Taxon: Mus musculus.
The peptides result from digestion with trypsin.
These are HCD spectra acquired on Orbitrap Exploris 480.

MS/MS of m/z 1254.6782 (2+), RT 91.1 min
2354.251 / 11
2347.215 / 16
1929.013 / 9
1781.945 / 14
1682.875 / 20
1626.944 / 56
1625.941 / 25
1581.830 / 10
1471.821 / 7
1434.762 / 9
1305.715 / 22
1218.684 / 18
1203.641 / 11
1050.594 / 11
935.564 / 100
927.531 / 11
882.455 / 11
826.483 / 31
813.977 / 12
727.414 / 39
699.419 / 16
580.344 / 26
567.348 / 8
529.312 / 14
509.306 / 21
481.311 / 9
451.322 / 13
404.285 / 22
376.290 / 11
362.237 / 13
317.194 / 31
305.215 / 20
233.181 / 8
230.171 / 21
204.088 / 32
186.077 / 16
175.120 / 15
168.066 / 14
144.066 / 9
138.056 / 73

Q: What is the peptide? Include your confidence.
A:
1. (tmtpro)-GFAFVTFESPADAK(tmtpro)DAAR (99%)

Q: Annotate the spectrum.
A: 175.12 is y1, 305.22 is tag ion, 317.19 is y3, 362.24 is b1, 481.31 is a2, 509.31 is b2, 580.34 is b3, 699.42 is a4, 727.41 is b4, 826.48 is b5, 927.53 is b6, 935.56 is y6, 1050.59 is y7, 1203.64 is b8, 1218.68 is y9, 1305.72 is y10, 1434.76 is y11, 1581.83 is y12, 1682.88 is y13, 1781.95 is y14, 1929.01 is y15

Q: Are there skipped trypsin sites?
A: 1, located after K14.

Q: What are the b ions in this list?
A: b1, b2, b3, b4, b5, b6 and b8.

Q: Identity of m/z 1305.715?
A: m/z 1305.715 is assigned as y10, that is, the last 10 residues (SPADAKDAAR), charge 1+.

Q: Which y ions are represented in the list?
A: y1, y3, y6, y7, y9, y10, y11, y12, y13, y14 and y15.